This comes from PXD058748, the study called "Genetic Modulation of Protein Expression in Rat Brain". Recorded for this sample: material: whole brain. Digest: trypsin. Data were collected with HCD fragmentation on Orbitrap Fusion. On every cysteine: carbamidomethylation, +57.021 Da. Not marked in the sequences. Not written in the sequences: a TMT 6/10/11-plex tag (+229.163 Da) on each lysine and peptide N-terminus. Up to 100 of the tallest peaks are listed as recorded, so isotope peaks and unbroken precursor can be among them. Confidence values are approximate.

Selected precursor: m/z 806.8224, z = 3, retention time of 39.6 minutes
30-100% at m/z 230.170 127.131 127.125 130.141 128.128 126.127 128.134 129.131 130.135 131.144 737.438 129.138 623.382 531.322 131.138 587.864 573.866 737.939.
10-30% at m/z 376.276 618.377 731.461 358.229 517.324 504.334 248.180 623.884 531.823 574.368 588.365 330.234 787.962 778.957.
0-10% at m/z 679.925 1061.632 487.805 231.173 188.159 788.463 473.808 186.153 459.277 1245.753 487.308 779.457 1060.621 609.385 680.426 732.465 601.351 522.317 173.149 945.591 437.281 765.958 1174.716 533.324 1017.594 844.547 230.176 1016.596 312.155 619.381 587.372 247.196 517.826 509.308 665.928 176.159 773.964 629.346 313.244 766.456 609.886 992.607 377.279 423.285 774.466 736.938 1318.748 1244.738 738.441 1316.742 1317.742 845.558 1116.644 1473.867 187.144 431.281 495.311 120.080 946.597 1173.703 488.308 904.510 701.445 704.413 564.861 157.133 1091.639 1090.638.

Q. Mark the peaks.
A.
reporter ion 126.127
reporter ion 127.125
reporter ion 127.131
reporter ion 128.128
reporter ion 128.134
reporter ion 129.131
reporter ion 129.138
reporter ion 130.135
reporter ion 130.141
reporter ion 131.138
reporter ion 131.144
whole tag 230.170
whole tag isotope 231.173
a(1) 330.234
b(1) 358.229
y(1) 376.276
y(1) isotope 377.279
a(2) 431.281
b(4)²⁺ 437.281
b(2) 459.277
y(2)-NH3 487.308
b(5)²⁺ 487.805
b(5)²⁺ isotope 488.308
y(2) 504.334
b(6)-H2O²⁺ 522.317
b(6)²⁺ 531.322
b(6)²⁺ isotope 531.823
b(7)²⁺ 587.864
b(7)²⁺ isotope 588.365
y(3)-NH3 601.351
y(3) 618.377
y(3) isotope 619.381
b(8)²⁺ 623.382
b(8)²⁺ isotope 623.884
b(9)²⁺ 679.925
b(9)²⁺ isotope 680.426
y(4) 731.461
y(4) isotope 732.465
b(10)²⁺ 737.438
b(10)²⁺ isotope 737.939
b(10)²⁺ 2nd isotope 738.441
b(11)-H2O²⁺ 778.957
b(11)-H2O²⁺ isotope 779.457
b(11)²⁺ 787.962
b(11)²⁺ isotope 788.463
y(5) 844.547
y(6) 945.591
y(6) isotope 946.597
y(7) 1060.621
b(6) 1061.632
y(8) 1173.703
b(7) 1174.716
y(9) 1244.738
b(8) 1245.753
b(10) 1473.867

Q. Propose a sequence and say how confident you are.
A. QTGKTSIAIDTIINQK
P(correct): 99%

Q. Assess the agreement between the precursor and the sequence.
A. Taking 806.8227 as the calculated m/z, the error equals -0.3 ppm.

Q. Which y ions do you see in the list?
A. y1, y2, y3, y4, y5, y6, y7, y8 and y9.

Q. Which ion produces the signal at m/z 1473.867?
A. What appears at m/z 1473.867 is b(10), namely the first 10 residues (QTGKTSIAID), charge 1+.

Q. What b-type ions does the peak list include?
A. b1, b2, b4, b5, b6, b7, b8, b9, b10 and b11.